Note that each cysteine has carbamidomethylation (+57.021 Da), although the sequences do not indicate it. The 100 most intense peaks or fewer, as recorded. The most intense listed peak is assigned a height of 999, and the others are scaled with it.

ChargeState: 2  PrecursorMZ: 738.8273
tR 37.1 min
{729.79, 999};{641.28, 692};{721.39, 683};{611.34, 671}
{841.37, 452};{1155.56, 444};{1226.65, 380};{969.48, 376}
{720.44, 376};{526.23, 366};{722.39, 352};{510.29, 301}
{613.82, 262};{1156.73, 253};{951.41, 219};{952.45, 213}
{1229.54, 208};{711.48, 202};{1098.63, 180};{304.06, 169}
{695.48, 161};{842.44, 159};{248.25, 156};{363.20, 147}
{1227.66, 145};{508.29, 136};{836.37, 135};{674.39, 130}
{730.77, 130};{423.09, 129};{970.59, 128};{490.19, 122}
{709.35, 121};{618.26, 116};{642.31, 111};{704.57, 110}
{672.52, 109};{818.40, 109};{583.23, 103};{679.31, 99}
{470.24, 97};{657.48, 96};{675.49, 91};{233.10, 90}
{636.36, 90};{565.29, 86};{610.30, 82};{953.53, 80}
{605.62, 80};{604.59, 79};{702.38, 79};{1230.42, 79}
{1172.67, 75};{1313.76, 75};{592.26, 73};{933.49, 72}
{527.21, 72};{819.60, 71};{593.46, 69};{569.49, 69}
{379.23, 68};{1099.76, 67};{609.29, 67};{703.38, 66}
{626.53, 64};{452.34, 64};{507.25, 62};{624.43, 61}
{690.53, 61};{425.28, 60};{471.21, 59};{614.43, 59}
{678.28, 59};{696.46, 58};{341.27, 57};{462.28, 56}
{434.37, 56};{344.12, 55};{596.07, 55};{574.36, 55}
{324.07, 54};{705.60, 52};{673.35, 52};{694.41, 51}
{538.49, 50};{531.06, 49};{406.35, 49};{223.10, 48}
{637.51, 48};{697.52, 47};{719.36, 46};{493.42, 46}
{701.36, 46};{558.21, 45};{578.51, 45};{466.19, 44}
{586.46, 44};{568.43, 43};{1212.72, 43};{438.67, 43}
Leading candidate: YSAGEQTVDYDTK 0.99
Modifications: none
Theoretical neutral mass: 1475.6416 Da
Mass error: -1.1 ppm
Bonds covered: 10 of 12
Protein match: Lipoprotein YerB (HNR31_003668, A0A7W0BZJ4)
Observed mass: 1475.640 Da
Peak assignments:
m/z 223.10: a2+
m/z 233.10: b2-H2O+
m/z 248.25: y2+
m/z 304.06: b3-H2O+
m/z 363.20: y3+
m/z 379.23: b4+
m/z 490.19: b5-H2O+
m/z 508.29: b5+ or y4-H2O+
m/z 526.23: y4+
m/z 527.21: y4+ isotope
m/z 613.82: y11++
m/z 618.26: b6-H2O+
m/z 636.36: b6+
m/z 637.51: b6+ isotope
m/z 641.28: y5+
m/z 642.31: y5+ isotope
m/z 657.48: y12++
m/z 709.35: a7+
m/z 719.36: b7-H2O+
m/z 729.79: parent-H2O++
m/z 818.40: b8-H2O+
m/z 819.60: b8-H2O+ isotope
m/z 836.37: b8+
m/z 841.37: y7+
m/z 842.44: y7+ isotope
m/z 933.49: b9-H2O+
m/z 951.41: b9+
m/z 969.48: y8+
m/z 970.59: y8+ isotope
m/z 1098.63: y9+
m/z 1099.76: y9+ isotope
m/z 1155.56: y10+
m/z 1156.73: y10+ isotope
m/z 1226.65: y11+
m/z 1227.66: y11+ isotope
m/z 1229.54: b11+
m/z 1230.42: b11+ isotope

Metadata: The origin of the sample is Thermaerobacillus caldiproteolyticus. Experimental condition: strain: 1A02591; material: culture supernatant (secretome); medium: casein medium (0.3% casein, 0.2% yeast extract, artificial seawater, pH 7.5); time: 12 h growth at 55°C; extract: TCA/acetone precipitated proteins, trypsin digest; genome: JAEILW000000000. Protease used: trypsin. The instrument was LTQ Orbitrap Elite, and the fragmentation method was CID. Low-resolution MS/MS; allow 0.5 m/z on fragment masses.